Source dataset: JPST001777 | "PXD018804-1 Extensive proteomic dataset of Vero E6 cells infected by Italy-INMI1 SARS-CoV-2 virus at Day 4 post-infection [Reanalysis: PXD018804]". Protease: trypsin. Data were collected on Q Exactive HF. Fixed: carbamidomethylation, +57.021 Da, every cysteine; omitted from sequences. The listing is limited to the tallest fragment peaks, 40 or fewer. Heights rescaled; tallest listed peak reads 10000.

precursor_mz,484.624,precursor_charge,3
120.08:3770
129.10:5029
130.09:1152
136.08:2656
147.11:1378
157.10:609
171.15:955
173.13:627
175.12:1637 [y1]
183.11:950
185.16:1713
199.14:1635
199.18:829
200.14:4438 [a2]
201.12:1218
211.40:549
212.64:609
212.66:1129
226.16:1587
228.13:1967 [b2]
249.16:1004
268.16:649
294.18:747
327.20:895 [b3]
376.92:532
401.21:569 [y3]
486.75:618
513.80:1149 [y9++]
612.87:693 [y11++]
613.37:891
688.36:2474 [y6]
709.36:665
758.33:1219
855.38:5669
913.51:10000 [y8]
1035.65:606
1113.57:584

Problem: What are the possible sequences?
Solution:
#1 NLVVIPKSVTPER	0.99

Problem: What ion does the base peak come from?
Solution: At m/z 913.51 the ion is y8, which denotes the last 8 residues (PKSVTPER), charge 1+.

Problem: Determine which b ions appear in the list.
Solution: b2 and b3.

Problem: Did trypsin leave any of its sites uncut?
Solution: 1 missed: after K7.